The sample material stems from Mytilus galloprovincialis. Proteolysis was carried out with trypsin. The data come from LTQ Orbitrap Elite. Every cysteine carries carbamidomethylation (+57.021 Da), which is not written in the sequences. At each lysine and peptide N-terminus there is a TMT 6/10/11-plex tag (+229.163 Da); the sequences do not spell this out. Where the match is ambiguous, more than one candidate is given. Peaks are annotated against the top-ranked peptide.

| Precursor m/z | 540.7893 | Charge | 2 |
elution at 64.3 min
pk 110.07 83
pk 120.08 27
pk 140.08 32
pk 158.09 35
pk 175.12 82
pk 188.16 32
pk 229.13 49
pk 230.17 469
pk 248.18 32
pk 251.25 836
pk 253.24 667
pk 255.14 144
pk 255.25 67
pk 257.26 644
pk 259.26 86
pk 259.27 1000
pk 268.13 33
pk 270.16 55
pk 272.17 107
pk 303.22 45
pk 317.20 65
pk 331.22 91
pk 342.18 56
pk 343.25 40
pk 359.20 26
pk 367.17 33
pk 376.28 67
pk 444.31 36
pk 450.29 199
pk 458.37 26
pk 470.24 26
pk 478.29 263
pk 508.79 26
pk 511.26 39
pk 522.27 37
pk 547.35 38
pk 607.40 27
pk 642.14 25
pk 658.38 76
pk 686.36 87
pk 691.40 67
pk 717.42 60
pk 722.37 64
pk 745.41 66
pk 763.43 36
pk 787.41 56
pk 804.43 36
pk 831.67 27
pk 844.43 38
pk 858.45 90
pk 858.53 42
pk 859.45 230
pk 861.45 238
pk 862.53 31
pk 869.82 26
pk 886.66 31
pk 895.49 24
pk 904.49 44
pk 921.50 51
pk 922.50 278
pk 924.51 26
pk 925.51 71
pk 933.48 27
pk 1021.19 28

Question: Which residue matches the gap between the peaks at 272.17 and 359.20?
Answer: With a residue mass of 87.03, serine (S) matches the gap of 87.03.

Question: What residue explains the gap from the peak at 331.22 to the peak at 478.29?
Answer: Difference 147.07, in line with phenylalanine (F) (residue mass 147.07).

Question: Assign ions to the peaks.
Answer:
y1 +R: 175.12
y2 +P: 272.17
y3 +S: 359.20
b1 +T: 331.22
b2 +F: 478.29
b4 +PM(ox): 722.37
y1-NH3: 158.09
y2-NH3: 255.14
y3-NH3: 342.18
y6-CH4SO: 686.36
y6-NH3 2+: 367.17
b4-CH4SO: 658.38
b5-CH4SO: 745.41
a1: 303.22
a2: 450.29
a3: 547.35
parent-CH4SO 2+: 508.79
imm(F): 120.08
intact tag: 230.17

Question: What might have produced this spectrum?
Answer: TFPM(ox)SPR (prob. 0.98)

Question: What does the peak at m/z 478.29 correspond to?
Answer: m/z 478.29 corresponds to b2, i.e. the first 2 residues (TF), charge 1+.